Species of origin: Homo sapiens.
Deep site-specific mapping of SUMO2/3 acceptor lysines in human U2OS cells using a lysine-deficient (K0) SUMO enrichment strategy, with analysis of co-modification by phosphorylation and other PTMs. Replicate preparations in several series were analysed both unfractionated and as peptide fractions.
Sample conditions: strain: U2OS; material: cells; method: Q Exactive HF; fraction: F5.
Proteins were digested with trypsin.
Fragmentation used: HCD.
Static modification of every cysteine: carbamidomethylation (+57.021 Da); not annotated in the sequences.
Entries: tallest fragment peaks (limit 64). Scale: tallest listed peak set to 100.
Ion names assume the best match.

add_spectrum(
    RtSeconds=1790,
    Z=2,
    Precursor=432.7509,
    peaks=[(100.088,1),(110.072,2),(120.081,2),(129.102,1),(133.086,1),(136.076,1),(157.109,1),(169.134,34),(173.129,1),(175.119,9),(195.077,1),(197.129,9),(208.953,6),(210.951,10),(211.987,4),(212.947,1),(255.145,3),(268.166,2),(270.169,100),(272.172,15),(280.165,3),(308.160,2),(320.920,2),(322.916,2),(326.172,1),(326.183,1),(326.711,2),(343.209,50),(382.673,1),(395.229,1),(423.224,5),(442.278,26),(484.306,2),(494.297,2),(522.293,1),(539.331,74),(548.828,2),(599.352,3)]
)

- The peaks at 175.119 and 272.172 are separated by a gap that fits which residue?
  Taking the difference yields 97.053, in agreement with proline (P), residue mass 97.053.

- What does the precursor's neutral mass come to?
  Neutral mass: 863.487 Da; formula: (m/z − 1.00728) × 2.

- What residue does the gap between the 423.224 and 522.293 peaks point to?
  The interval measures 99.069 and matches valine (V), residue mass 99.068.

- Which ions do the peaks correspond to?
  y1-H2O (157.109); int PV-CO (169.134); y1 (175.119); b2-H2O (195.077); int PV (197.129); y2-NH3 (255.145); int PVA (268.166); y5(2+) (270.169); y2 (272.172); b3-H2O (308.160); b3 (326.172); y3-NH3 (326.183); y6(2+) (326.711); y3 (343.209); a4 (395.229); b4 (423.224); y4 (442.278); a5 (494.297); b5 (522.293); y5 (539.331)

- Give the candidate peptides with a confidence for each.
  (-17.03)-QTLPVAPR (almost certain, 99%)

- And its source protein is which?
  Zinc finger CCCH domain-containing protein 14 (ZC3H14, Q6PJT7), residues 379 to 386.